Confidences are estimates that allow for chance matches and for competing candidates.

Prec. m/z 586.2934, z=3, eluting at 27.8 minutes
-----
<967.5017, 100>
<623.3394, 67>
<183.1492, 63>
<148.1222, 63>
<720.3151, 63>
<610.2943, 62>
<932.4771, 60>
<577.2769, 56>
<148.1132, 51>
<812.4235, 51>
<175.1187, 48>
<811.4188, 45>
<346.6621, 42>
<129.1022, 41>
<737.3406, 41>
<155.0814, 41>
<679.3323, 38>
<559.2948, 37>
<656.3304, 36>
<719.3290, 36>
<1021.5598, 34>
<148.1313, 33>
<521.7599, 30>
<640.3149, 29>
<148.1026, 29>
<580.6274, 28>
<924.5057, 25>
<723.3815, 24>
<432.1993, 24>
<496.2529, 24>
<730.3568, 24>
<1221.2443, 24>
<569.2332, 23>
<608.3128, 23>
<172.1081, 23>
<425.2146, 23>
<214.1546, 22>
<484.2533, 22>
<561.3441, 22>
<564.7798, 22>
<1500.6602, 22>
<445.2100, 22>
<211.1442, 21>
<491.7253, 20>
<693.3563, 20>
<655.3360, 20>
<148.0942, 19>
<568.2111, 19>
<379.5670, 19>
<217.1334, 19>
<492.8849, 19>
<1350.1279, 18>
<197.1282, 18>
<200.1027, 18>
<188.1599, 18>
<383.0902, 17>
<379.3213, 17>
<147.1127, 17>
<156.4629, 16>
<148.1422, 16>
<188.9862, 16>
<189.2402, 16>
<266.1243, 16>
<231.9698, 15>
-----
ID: QAVTM[Oxidation]DKPFLNAYSR
Probability correct: 95%
Lower-ranked matches: nothing close
Calculated mass: 1755.8614 Da | Mass error: -1.7 ppm | Bonds covered: 8 of 14 | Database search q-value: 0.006 | Taxon: Escherichia coli | Order not shown by the fragments: Q1-A2, V3-T4, M5-K7, P8-F9, Y13-S14
Fragment annotation:
-----
<967.5017, 100> (y8)
<623.3394, 67> (?)
<183.1492, 63> (?)
<148.1222, 63> (?)
<720.3151, 63> (?)
<610.2943, 62> (y5)
<932.4771, 60> (?)
<577.2769, 56> (?)
<148.1132, 51> (?)
<812.4235, 51> (?)
<175.1187, 48> (y1)
<811.4188, 45> (?)
<346.6621, 42> (?)
<129.1022, 41> (?)
<737.3406, 41> (?)
<155.0814, 41> (?)
<679.3323, 38> (y11++)
<559.2948, 37> (?)
<656.3304, 36> (?)
<719.3290, 36> (?)
<1021.5598, 34> (?)
<148.1313, 33> (?)
<521.7599, 30> (?)
<640.3149, 29> (?)
<148.1026, 29> (?)
<580.6274, 28> (?)
<924.5057, 25> (?)
<723.3815, 24> (y6)
<432.1993, 24> (?)
<496.2529, 24> (y4)
<730.3568, 24> (?)
<1221.2443, 24> (?)
<569.2332, 23> (?)
<608.3128, 23> (?)
<172.1081, 23> (a2)
<425.2146, 23> (y3)
<214.1546, 22> (?)
<484.2533, 22> (y8++)
<561.3441, 22> (?)
<564.7798, 22> (?)
<1500.6602, 22> (?)
<445.2100, 22> (?)
<211.1442, 21> (?)
<491.7253, 20> (?)
<693.3563, 20> (?)
<655.3360, 20> (?)
<148.0942, 19> (?)
<568.2111, 19> (?)
<379.5670, 19> (?)
<217.1334, 19> (?)
<492.8849, 19> (?)
<1350.1279, 18> (?)
<197.1282, 18> (?)
<200.1027, 18> (b2)
<188.1599, 18> (?)
<383.0902, 17> (?)
<379.3213, 17> (?)
<147.1127, 17> (?)
<156.4629, 16> (?)
<148.1422, 16> (?)
<188.9862, 16> (?)
<189.2402, 16> (?)
<266.1243, 16> (?)
<231.9698, 15> (?)
-----

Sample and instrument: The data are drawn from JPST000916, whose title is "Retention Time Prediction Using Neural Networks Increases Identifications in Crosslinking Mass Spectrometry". The specimen is from Escherichia coli. Recorded for this sample: material: Fanconi anaemia monoubiquitin ligase complex; extract: SCX fractionation; fraction: SCX 16. Proteins were digested with trypsin. Instrument: Q Exactive.